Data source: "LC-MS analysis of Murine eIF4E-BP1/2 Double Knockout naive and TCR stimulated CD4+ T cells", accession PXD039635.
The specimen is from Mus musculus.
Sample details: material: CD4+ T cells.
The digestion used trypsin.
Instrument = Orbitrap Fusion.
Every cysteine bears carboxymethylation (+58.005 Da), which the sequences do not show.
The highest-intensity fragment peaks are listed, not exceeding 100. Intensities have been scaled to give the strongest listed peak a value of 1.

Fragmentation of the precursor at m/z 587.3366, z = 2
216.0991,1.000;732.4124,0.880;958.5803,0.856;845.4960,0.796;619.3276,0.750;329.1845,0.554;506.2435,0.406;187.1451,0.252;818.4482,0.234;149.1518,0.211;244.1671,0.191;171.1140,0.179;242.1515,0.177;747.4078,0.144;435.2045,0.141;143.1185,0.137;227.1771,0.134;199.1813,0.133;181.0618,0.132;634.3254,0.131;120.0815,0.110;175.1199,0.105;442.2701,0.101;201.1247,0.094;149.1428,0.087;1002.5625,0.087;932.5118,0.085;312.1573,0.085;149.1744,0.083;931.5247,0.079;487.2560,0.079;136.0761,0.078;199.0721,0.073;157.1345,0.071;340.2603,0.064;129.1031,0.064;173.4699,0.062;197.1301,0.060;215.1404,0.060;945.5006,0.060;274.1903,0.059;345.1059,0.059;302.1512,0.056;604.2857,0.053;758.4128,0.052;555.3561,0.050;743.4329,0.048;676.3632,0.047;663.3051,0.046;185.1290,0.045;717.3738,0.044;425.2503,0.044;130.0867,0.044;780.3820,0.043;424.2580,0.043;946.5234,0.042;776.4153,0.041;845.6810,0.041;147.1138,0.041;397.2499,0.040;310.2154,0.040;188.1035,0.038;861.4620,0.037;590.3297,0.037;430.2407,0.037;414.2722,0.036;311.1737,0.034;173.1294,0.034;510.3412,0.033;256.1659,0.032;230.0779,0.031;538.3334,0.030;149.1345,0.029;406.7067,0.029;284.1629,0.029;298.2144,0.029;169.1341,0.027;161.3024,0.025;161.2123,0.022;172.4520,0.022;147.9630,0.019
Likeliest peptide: SQLLLLACVR (prob. 0.99)
PTMs: only the fixed ones | Calculated mass: 1172.6587 Da | Error: -0.1 ppm | Share of listed intensity explained: 63% | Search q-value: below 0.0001 | From protein: Endoplasmic reticulum aminopeptidase 1 (Erap1, Q9EQH2) | Protein positions: 718-727
Annotation: 216.10 b_2, 732.41 y_6, 958.58 y_8, 845.50 y_7, 619.33 y_5, 329.18 b_3, 506.24 y_4, 242.15 internal QL, 435.20 y_3, 227.18 internal LL, 199.18 internal LL-CO, 175.12 y_1, 442.27 b_4, 312.16 b_3-NH3, 199.07 b_2-NH3, 157.13 internal LA-CO, 340.26 internal LLL, 274.19 y_2, 555.36 b_5, 185.13 internal LA, 424.26 b_4-H2O, 188.10 a_2, 414.27 a_4, 311.17 b_3-H2O, 538.33 b_5-NH3, 298.21 internal LLA